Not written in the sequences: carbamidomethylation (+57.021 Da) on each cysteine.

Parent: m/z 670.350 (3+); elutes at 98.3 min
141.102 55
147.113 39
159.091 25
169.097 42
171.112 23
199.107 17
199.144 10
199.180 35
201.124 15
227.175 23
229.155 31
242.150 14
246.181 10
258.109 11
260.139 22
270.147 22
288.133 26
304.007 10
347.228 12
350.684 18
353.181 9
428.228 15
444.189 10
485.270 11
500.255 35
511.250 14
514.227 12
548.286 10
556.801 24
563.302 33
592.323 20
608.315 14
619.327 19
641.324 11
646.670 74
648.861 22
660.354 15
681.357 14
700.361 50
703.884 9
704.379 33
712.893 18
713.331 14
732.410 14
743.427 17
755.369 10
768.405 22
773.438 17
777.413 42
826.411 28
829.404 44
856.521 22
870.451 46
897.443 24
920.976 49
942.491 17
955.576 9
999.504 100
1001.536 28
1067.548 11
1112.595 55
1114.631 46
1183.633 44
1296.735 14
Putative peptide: APTWEQLALGLEHSETVK [firm]
PTMs: none
Chemical formula: C90H141N23O29
Explained intensity: 77%
Protein match: Thioredoxin domain-containing protein 5 (TXNDC5, A0A3Q1LUG9)
Residues: 229-246
Species: Bos taurus
Cleavage: one end was not made by the enzyme
Ion assignments: 147.113 (y1), 246.181 (y2), 347.228 (y3), 563.302 (y5), 700.361 (y6), 350.684 (y6^2), 829.404 (y7), 942.491 (y8), 999.504 (y9), 500.255 (y9^2), 1112.595 (y10), 556.801 (y10^2), 1183.633 (y11), 592.323 (y11^2), 648.861 (y12^2), 712.893 (y13^2), 777.413 (y14^2), 870.451 (y15^2), 920.976 (y16^2), 646.670 (y17^3), 169.097 (b2), 270.147 (b3), 713.331 (b6), 826.411 (b7), 897.443 (b8), 1067.548 (b10), 229.155 (y2-17), 548.286 (y10-17^2), 703.884 (y13-18^2), 704.379 (y13-17^2), 768.405 (y14-18^2), 141.102 (a2), 242.150 (a3), 171.112 (internal LG), 199.107 (internal PT), 201.124 (internal TV), 258.109 (internal EQ), 260.139 (internal TW-28), 288.133 (internal TW), 444.189 (internal WEQ), 514.227 (internal PTWE), 755.369 (internal PTWEQL), 159.091 (Imm-W)

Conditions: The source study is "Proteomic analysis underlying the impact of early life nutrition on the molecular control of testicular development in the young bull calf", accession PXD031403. The origin of the sample is Bos taurus. Sample conditions: material: testes parenchyma. Cleavage enzyme: trypsin. These are HCD spectra acquired on Q Exactive.